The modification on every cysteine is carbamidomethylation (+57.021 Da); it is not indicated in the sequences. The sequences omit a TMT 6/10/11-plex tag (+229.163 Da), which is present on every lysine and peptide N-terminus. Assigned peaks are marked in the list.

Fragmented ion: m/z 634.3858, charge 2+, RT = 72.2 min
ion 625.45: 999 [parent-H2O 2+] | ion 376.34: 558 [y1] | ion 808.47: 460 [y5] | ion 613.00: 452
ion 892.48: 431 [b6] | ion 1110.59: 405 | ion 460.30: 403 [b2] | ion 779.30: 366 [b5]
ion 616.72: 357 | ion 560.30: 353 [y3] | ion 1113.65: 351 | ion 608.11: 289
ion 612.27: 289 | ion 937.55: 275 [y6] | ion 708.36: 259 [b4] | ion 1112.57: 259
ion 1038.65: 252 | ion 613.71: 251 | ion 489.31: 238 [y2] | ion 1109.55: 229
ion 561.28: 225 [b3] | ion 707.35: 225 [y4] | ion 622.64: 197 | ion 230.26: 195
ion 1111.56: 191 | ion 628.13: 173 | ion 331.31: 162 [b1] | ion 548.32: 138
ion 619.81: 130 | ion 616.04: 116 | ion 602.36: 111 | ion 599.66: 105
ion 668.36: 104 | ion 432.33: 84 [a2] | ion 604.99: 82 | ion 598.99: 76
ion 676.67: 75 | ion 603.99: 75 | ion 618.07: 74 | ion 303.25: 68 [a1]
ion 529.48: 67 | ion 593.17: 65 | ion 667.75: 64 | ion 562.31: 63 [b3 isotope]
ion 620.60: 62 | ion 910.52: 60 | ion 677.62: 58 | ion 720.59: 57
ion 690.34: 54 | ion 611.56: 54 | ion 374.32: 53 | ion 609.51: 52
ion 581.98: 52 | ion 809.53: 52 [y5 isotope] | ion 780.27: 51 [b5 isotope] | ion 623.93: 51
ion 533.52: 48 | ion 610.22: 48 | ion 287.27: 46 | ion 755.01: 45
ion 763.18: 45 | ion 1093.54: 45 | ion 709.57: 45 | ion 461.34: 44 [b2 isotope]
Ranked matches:
  TETFAIK (99%)
Modified residues: only the fixed ones; Elemental formula: C53[13C]8H100N10[15N]2O16; Mass error: -1.5 ppm; Share of listed intensity explained: 47%; Cleavages seen: 6 of 6; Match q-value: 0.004; Protein match: Roundabout homolog 1 (Robo1, O89026); Precursor neutral mass: 1266.757 Da; Residues whose order the peaks leave open: none

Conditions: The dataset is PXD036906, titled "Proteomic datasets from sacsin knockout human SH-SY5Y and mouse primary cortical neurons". The sample was taken from Mus musculus. Proteins were cut into peptides with trypsin. Fragmentation by CID. Fragment m/z values are accurate only to about 0.5.